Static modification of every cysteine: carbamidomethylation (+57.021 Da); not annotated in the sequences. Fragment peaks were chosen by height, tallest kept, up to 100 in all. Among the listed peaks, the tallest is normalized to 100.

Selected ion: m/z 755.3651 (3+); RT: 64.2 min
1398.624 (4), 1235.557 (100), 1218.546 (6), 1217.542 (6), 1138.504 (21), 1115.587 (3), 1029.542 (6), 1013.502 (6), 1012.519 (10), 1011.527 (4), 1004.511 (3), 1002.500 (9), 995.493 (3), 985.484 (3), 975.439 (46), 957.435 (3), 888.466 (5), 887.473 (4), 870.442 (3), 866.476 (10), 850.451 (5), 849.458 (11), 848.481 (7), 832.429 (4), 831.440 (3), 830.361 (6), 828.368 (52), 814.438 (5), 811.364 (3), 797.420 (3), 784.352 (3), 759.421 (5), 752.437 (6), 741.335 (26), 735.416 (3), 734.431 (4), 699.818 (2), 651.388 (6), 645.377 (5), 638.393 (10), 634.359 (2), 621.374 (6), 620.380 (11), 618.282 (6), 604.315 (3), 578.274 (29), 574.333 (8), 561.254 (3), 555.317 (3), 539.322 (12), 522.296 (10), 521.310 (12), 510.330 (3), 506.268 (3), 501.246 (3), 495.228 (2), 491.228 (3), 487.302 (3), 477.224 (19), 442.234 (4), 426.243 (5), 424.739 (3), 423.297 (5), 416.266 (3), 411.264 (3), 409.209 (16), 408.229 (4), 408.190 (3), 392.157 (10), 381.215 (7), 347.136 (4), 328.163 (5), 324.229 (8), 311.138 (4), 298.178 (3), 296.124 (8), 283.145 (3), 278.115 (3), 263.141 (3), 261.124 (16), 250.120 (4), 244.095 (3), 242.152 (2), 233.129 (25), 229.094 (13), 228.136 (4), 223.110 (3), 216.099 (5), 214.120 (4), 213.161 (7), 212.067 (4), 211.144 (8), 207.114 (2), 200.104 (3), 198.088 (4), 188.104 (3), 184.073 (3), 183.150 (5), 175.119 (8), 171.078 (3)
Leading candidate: QSPLLVNNYPYFSYTGNMR
Probability: 99%
Chemical formula: C103H150N26O30S
Monoisotopic mass: 2263.0732 Da
Error: +0.1 ppm
Neutral mass: 2263.073 Da
Order not shown by the fragments: Q1-S2, P3-L5, G16-M18
Peak annotations: y(1) 175.119, y(4) 477.224, y(5) 578.274, y(6) 741.335, y(7) 828.368, y(8) 975.439, y(9) 1138.504, y(10) 1235.557, y(10)(2+) 618.282, y(11) 1398.624, y(11)(2+) 699.818, b(2) 216.099, b(5) 539.322, b(6) 638.393, b(7) 752.437, b(8) 866.476, b(9) 1029.542, y(5)-NH3 561.254, y(8)-H2O 957.435, y(10)-H2O 1217.542, b(2)-H2O 198.088, b(3)-NH3 296.124, b(4)-H2O 408.229, b(4)-NH3 409.209, b(5)-H2O 521.310, b(5)-NH3 522.296, b(6)-H2O 620.380, b(7)-H2O 734.431, b(8)-NH3 849.458, b(9)-H2O 1011.527, b(9)-NH3 1012.519, a(2) 188.104, internal-PL-CO 183.150, internal-PL 211.144, internal-LV 213.161, internal-VN 214.120, internal-NN 229.094, internal-YP-CO 233.129, internal-NY-CO 250.120, internal-YP 261.124, internal-NY 278.115, internal-YF-CO 283.145, internal-SPL 298.178, internal-YF 311.138, internal-PLL 324.229, internal-VNN 328.163, internal-NNY 392.157, internal-SPLL 411.264, internal-PLLV 423.297, internal-VNNY 491.228, internal-PYFS 495.228, internal-PLLVNN 651.388, y(10)-H2O 13C 1218.546

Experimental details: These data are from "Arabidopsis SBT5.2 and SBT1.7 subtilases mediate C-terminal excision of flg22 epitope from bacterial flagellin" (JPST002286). The sample: organism: Arabidopsis thaliana; strain: Columbia; material: submerged culture medium; genotype: wild type; medium: B5 liquid medium with 1% sucrose; extract: Lys-C/trypsin digest. Proteins were cut into peptides with trypsin. Data were collected with HCD fragmentation on Q Exactive.